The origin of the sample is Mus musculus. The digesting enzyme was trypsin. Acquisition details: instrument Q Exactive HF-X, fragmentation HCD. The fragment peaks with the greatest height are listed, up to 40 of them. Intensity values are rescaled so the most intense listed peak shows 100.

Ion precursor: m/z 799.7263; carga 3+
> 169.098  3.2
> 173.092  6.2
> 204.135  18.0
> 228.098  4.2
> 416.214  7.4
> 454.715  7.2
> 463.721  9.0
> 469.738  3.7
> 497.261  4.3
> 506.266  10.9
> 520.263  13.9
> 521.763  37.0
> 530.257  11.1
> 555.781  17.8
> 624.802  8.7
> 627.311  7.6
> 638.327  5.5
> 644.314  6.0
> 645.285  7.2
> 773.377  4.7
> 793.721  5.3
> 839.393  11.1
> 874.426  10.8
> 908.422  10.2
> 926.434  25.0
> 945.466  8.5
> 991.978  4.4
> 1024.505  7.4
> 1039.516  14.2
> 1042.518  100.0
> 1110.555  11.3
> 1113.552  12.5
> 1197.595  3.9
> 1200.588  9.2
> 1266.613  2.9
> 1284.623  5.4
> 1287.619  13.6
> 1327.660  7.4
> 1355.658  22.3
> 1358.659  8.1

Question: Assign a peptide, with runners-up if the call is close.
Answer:
#1 ATPRPDSNSLASSAPATKDNPDGK | 99%

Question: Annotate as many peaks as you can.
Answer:
mz,ion
204.135,y2
416.214,y4
530.257,y5
645.285,y6
773.377,y7
874.426,y8
945.466,y9
1042.518,y10
521.763,y10 2+
1113.552,y11
1200.588,y12
1287.619,y13
644.314,y13 2+
1358.659,y14
173.092,b2
638.327,b6
926.434,b9
463.721,b9 2+
1039.516,b10
520.263,b10 2+
1110.555,b11
555.781,b11 2+
1197.595,b12
1284.623,b13
1355.658,b14
1024.505,y10-H2O
908.422,b9-H2O
454.715,b9-H2O 2+
1266.613,b13-H2O
1327.660,a14
793.721,precursor-H2O 3+
169.098,internal-AP
627.311,internal-PATKDN

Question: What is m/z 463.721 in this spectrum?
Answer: The signal at m/z 463.721 corresponds to b9 2+, namely the first 9 residues (ATPRPDSNS), charge 2+.

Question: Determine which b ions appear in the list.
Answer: b2, b6, b9, b10, b11, b12, b13 and b14.

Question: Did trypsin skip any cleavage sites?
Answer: The enzyme failed to cut after K18, giving a count of 1.